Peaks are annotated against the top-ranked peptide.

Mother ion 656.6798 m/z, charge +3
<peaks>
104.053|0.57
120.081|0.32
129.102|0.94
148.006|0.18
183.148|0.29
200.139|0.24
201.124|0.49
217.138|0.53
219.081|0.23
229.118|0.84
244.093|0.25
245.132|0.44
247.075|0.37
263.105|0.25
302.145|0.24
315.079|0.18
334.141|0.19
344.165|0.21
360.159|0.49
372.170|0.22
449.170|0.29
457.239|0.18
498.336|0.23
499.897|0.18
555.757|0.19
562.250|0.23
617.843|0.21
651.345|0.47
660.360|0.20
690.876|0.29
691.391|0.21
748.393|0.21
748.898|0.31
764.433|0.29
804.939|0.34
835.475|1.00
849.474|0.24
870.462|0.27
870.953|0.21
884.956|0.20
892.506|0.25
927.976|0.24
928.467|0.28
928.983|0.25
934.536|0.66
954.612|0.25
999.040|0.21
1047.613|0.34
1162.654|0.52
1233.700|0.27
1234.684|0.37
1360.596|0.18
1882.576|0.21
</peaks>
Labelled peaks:
651.35 y5
764.43 y6
835.48 y7
934.54 y8
1047.61 y9
1162.65 y10
1233.70 y11
690.88 y12^2
748.39 y13^2
804.94 y14^2
870.46 y15^2
927.98 y16^2
229.12 b2
360.16 b3
129.10 y1-18
201.12 a2
217.14 internal ML-28
219.08 internal DM-28
245.13 internal ML
247.08 internal DM
263.11 internal DF
334.14 internal DFA
449.17 internal DFAD
104.05 immonium M
120.08 immonium F
748.90 y13^2 iso1
Rank 1: IDMLDFADLVAINKFDK (0.99)
PTMs: none
Molecular formula: C90H142N20O27S
Monoisotopic mass: 1967.0074 Da
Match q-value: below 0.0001
Precursor neutral mass: 1967.018 Da
Residues the ladder does not order: N13-K17

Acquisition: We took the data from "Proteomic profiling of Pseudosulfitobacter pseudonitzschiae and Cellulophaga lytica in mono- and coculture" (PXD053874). Species in the dataset: Cellulophaga lytica and Pseudosulfitobacter pseudonitzschiae. Sample conditions: material: cells from agar colonies; medium: RMAR agar (1.2% agar). Protease for the digest: trypsin. Instrument: Orbitrap Exploris 480; fragmentation: HCD.